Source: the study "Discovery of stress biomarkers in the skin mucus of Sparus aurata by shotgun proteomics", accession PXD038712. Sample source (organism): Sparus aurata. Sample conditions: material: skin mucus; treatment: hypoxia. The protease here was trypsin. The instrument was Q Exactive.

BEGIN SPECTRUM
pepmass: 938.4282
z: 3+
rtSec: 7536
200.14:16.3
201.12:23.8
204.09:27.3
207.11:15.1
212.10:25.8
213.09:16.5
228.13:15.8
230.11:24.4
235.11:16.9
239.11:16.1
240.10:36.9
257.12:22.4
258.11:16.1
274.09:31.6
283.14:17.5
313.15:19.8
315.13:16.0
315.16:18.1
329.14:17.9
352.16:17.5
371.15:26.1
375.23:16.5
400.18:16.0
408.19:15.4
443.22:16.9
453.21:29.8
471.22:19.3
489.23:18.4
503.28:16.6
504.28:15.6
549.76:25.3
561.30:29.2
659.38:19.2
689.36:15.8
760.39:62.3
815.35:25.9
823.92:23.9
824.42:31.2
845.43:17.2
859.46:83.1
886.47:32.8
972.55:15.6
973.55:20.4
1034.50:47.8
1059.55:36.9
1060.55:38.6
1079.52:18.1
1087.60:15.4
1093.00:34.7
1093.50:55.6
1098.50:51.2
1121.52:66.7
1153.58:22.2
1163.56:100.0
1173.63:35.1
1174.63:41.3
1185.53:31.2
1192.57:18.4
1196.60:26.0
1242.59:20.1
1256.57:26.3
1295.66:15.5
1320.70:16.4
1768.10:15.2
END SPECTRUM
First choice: SVQQEGPGGSEGQEEEDAIHFVENIK
P(correct): 60%
Not ruled out: other (prob. 40%)
Measured neutral mass: 2812.263 Da
Annotated peaks:
- 315.16: b3
- 443.22: b4
- 503.28: y4
- 886.47: y7
- 1093.00: y20^2+
- 1093.50: y20^2+ isotope
- 1121.52: y21^2+